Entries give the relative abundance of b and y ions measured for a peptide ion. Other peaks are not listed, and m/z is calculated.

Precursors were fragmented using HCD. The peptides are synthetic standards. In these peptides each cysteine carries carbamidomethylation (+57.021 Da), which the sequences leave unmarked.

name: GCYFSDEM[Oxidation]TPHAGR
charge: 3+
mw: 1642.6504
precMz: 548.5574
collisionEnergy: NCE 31
x: [175.12, 218.06, 232.14, 269.15, 303.18, 381.12, 440.24, 457.71, 537.29, 558.74, 632.27, 713.81, 785.37, 914.41, 1029.44, 1116.47]
y: [33, 100, 23, 10, 26, 21, 12, 12, 89, 85, 63, 30, 11, 10, 12, 18]
ion: ["y(1)", "b(2)", "y(2)", "y(5)^2+", "y(3)", "b(3)", "y(4)", "y(8)^2+", "y(5)", "y(10)^2+", "y(11)^2+", "y(12)^2+", "y(7)", "y(8)", "y(9)", "y(10)"]

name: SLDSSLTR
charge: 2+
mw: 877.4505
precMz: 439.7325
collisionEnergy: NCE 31
x: [175.12, 201.12, 276.17, 316.15, 389.25, 403.18, 476.28, 563.31, 678.34]
y: [13, 24, 4, 6, 5, 1, 11, 33, 100]
ion: ["y(1)", "b(2)", "y(2)", "b(3)", "y(3)", "b(4)", "y(4)", "y(5)", "y(6)"]

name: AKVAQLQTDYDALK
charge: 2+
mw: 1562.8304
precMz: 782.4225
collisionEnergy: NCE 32
x: [147.11, 200.14, 260.20, 299.21, 331.23, 370.24, 446.26, 498.30, 597.80, 609.32, 611.39, 617.31, 652.83, 724.35, 739.45, 746.90, 825.40, 840.49, 953.46, 955.52, 1066.54, 1118.58, 1194.60, 1233.61, 1265.64, 1304.65, 1364.71, 1417.73]
y: [36, 100, 24, 69, 34, 25, 18, 15, 2, 45, 24, 8, 4, 22, 12, 16, 49, 4, 56, 18, 82, 4, 39, 17, 99, 18, 47, 8]
ion: ["y(1)", "b(2)", "y(2)", "b(3)", "y(3)", "b(4)", "y(4)", "b(5)", "y(10)^2+", "y(5)", "b(6)", "b(11)^2+", "b(12)^2+", "y(6)", "b(7)", "y(13)^2+", "y(7)", "b(8)", "y(8)", "b(9)", "y(9)", "b(10)", "y(10)", "b(11)", "y(11)", "b(12)", "y(12)", "b(13)"]

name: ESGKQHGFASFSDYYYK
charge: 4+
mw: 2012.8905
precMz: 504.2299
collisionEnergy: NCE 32
x: [147.11, 217.08, 310.18, 318.66, 376.17, 471.73, 473.24, 515.24, 588.78, 636.30, 689.80, 751.33, 838.36, 871.41, 942.44]
y: [55, 4, 100, 5, 4, 14, 91, 26, 3, 73, 14, 60, 43, 5, 9]
ion: ["y(1)", "b(2)", "y(2)", "y(4)^2+", "y(5)^2+", "b(9)^2+", "y(3)", "b(10)^2+", "b(11)^2+", "y(4)", "b(13)^2+", "y(5)", "y(6)", "b(8)", "b(9)"]

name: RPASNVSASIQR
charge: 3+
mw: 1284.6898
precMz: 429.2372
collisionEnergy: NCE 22
x: [175.12, 208.63, 252.15, 254.16, 263.64, 287.67, 303.18, 313.17, 325.20, 331.19, 356.69, 380.72, 392.21, 412.23, 416.26, 435.73, 503.29, 526.27, 574.33, 625.34, 661.36, 712.37, 760.43, 783.41, 870.44]
y: [3, 1, 4, 2, 4, 3, 13, 11, 2, 5, 16, 1, 3, 4, 15, 2, 59, 100, 60, 42, 78, 8, 2, 4, 2]
ion: ["y(1)", "y(3)^2+", "y(4)^2+", "b(2)", "b(5)^2+", "y(5)^2+", "y(2)", "b(6)^2+", "b(3)", "y(6)^2+", "b(7)^2+", "y(7)^2+", "b(8)^2+", "b(4)", "y(3)", "b(9)^2+", "y(4)", "b(5)", "y(5)", "b(6)", "y(6)", "b(7)", "y(7)", "b(8)", "b(9)"]

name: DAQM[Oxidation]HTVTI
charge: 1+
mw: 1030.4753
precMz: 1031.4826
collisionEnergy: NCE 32
x: [315.13, 462.17, 570.32, 599.22, 700.27, 799.34, 900.39]
y: [26, 33, 56, 38, 100, 45, 19]
ion: ["b(3)", "b(4)", "y(5)", "b(5)", "b(6)", "b(7)", "b(8)"]

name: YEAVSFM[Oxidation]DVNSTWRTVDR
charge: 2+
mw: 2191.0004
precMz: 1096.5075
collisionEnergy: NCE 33
x: [175.12, 290.15, 293.11, 364.15, 389.21, 463.22, 490.26, 550.25, 567.79, 617.32, 674.83, 697.32, 832.44, 865.40, 950.45, 959.38, 1014.98, 1020.52, 1233.63]
y: [100, 8, 51, 57, 4, 8, 15, 3, 4, 96, 8, 3, 3, 4, 14, 3, 3, 2, 8]
ion: ["y(1)", "y(2)", "b(2)", "b(3)", "y(3)", "b(4)", "y(4)", "b(5)", "y(9)^2+", "y(10)^2+", "y(11)^2+", "b(6)", "y(6)", "y(14)^2+", "y(16)^2+", "b(8)", "y(17)^2+", "y(8)", "y(10)"]